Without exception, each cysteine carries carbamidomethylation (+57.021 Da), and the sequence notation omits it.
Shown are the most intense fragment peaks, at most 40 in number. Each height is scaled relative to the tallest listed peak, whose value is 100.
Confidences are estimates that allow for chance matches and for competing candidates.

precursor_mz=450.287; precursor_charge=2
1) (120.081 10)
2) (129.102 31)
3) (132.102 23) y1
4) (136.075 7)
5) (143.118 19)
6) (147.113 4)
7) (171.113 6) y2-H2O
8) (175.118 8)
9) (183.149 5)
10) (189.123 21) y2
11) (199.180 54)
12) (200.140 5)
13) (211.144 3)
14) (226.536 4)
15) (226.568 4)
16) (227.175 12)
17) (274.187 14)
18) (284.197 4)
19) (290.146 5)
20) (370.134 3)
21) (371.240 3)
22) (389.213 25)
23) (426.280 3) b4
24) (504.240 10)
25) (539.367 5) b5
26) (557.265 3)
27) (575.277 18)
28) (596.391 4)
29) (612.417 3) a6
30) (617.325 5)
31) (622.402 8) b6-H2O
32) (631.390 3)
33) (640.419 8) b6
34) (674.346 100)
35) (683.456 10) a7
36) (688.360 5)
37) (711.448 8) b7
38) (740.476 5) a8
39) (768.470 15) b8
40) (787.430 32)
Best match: GRLVLTAGL
Assignment confidence: 99%
Matched intensity: 22%
Backbone bonds with an ion: 5 of 8
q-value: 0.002
Source protein: Urocanate hydratase (hutU, H9UEG2)
Taxon: Fervidobacterium pennivorans
Specificity: one end was not made by the enzyme
Residues the ladder does not order: G1-V4

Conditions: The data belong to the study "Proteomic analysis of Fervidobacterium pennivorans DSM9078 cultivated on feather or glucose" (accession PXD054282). The sample comes from Fervidobacterium pennivorans DSM 9078. The sample: strain: DSM 9078; genome: CP003260. The protease here was trypsin. Measurements were performed with Orbitrap Exploris 480 as the instrument.